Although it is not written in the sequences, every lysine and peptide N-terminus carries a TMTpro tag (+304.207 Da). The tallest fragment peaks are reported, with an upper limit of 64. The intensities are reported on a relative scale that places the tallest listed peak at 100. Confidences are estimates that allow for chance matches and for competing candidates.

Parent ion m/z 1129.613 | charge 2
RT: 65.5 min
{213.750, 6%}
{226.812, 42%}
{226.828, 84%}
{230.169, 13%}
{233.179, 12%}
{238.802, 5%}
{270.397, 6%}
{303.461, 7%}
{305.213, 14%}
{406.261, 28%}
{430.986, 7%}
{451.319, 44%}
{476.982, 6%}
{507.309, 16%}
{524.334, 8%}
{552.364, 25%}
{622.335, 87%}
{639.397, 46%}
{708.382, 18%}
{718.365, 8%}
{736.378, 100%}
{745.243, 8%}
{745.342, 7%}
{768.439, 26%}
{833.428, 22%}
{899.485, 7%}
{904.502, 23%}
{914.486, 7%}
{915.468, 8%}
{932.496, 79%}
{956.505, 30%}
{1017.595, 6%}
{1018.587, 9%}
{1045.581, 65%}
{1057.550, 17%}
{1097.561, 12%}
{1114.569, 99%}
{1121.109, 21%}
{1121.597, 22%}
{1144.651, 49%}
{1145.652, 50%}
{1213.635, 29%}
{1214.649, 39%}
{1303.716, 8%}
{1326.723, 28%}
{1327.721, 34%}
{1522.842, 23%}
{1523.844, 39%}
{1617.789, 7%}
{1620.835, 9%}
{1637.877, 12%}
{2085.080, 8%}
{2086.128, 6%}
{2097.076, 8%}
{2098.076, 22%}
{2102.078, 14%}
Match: TTDNPVLVGTGMESTK
P(correct): 99%
Elemental formula: C84[13C]14H166N20[15N]4O33S
Explained intensity: 71%
Cleavages seen: 15 of 15
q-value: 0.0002
Protein: NADH-quinone oxidoreductase subunit J (nuoJ, Q6MGN4)
Taxon: Bdellovibrio bacteriovorus
Neutral mass: 2257.211 Da
Order not fixed by the main ion series: none
Matched peaks: 305.213 intact tag | 406.261 b1 | 451.319 y1 | 507.309 b2 | 552.364 y2 | 622.335 b3 | 639.397 y3 | 708.382 a4 | 718.365 b4-H2O | 736.378 b4 | 768.439 y4 | 833.428 b5 | 899.485 y5 | 904.502 a6 | 914.486 b6-H2O | 915.468 b6-NH3 | 932.496 b6 | 956.505 y6 | 1045.581 b7 | 1057.550 y7 | 1114.569 y8 | 1144.651 b8 | 1145.652 b8 iso1 | 1213.635 y9 | 1326.723 y10 | 1327.721 y10 iso1 | 1522.842 y12 | 1523.844 y12 iso1

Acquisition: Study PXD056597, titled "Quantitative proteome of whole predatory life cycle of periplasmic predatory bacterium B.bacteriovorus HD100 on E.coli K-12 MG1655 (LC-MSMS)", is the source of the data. The sample was sourced from Bdellovibrio bacteriovorus HD100. Proteins were cut into peptides with trypsin. Acquisition was done on Orbitrap Fusion Lumos.